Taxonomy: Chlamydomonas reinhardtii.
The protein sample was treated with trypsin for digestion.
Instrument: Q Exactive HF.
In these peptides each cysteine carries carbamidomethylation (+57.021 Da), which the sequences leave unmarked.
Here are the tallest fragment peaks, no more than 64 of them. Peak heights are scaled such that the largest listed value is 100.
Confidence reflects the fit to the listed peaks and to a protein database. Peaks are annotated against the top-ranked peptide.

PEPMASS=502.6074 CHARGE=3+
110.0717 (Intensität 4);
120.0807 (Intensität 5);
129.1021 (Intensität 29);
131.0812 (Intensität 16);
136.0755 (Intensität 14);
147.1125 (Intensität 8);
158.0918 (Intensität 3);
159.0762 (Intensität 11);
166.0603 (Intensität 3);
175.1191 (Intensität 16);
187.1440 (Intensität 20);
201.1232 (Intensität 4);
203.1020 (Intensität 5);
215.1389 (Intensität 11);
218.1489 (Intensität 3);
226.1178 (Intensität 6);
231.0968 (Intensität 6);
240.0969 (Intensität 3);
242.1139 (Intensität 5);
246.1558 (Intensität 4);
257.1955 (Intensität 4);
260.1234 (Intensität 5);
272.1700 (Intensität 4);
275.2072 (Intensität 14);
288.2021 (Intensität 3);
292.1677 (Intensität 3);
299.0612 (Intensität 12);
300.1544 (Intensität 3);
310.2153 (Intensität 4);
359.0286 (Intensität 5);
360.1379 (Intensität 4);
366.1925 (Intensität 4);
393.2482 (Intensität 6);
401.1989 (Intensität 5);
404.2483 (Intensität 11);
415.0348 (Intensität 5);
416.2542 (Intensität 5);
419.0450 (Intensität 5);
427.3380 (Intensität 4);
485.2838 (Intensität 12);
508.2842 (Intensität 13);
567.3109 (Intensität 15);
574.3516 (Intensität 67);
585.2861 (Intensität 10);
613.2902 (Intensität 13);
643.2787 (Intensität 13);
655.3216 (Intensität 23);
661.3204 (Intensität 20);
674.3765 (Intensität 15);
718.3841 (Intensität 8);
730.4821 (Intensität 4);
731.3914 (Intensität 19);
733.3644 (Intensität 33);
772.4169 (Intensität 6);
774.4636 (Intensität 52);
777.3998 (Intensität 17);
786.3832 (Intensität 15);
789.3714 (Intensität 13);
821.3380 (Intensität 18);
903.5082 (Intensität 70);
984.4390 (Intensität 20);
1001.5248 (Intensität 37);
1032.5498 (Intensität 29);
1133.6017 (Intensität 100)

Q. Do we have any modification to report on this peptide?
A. Negative.

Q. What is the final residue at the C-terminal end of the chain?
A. It is lysine (K).

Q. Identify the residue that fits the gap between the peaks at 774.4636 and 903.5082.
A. gap=129.0446; residue=glutamate (E); residue mass=129.0426

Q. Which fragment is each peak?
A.
y1 +K: 147.1125
y2 +K: 275.2072
y3 +E: 404.2483
y5 +AV: 574.3516
y7 +SL: 774.4636
y8 +E: 903.5082
y9 +E: 1032.5498
y10 +T: 1133.6017
y10++: 567.3109
y12++ +TL: 674.3765
b2 +SA: 159.0762
b3 +T: 260.1234
y1-H2O: 129.1021
y2-H2O: 257.1955
b3-H2O: 242.1139
b6-H2O: 585.2861
a2: 131.0812
int. TL-CO: 187.1440
int. SL: 201.1232
int. TE-CO: 203.1020
int. TL: 215.1389
int. TE: 231.0968
int. AVE: 300.1544
int. TEE: 360.1379
int. ESLA: 401.1989

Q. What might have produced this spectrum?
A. SATLTEESLAVEKK (confident)

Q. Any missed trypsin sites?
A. 1 left uncut: after K13.

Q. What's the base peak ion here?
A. m/z 1133.6017, ion y10, the last 10 residues (TEESLAVEKK), charge 1+.

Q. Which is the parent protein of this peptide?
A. Uncharacterized protein (CHLRE_06g278255v5, A0A2K3DPC8), residues 354 to 367.

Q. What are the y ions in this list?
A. y1, y2, y3, y5, y7, y8, y9, y10 and y12.